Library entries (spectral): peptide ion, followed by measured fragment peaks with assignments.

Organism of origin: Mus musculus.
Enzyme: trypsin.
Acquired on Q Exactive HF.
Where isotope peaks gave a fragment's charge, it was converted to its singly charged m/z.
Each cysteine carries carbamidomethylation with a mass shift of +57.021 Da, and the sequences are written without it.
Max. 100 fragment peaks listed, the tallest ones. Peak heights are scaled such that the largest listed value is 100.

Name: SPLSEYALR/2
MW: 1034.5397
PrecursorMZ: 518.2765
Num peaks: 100
101.071 3
102.055 11 imm E
110.072 9
115.087 3
116.071 2
120.081 24
127.087 3
129.066 2
129.102 40
130.086 13
133.061 2
136.076 47 imm Y
141.102 3
143.082 2
143.118 19
144.081 3
147.113 26
152.071 5
155.082 7
155.118 3
157.097 45 a2
157.134 2
158.093 7 y1-NH3
159.077 2
167.055 3
169.134 8
171.113 36
173.107 12
173.129 8
175.119 51 y1
183.113 6
183.149 61
185.056 3
185.092 39 b2
185.128 6
185.165 3
187.108 2
187.144 3
197.129 14
199.181 10
201.123 9
203.103 3
207.113 2
211.144 37
215.139 38
217.082 2
217.097 25
226.119 3
226.155 3
227.176 6
228.538 9
229.118 5
229.130 2
230.150 2
235.108 3
235.144 9
240.134 5
242.150 20
243.134 18
244.145 21
248.161 21
280.166 7 b3-H2O
288.203 6 y2
298.176 8 b3
299.062 22
304.162 7
308.143 3
358.161 3
358.172 15
358.208 3
359.028 2
359.240 8 y3
363.188 3
367.198 2 b4-H2O
376.224 3
399.184 2
415.037 2
417.246 13
473.281 2
474.329 24
501.283 2
522.304 21 y4
526.251 3
580.309 9
605.304 3
651.346 21 y5
672.336 3
695.336 5
712.353 10
720.333 3
720.368 4 y6-H2O
738.378 100 y6
749.345 3
792.459 3
824.379 3
825.436 17
849.373 4
851.462 49 y7
938.521 7
948.516 19 y8
Confidence: 0.99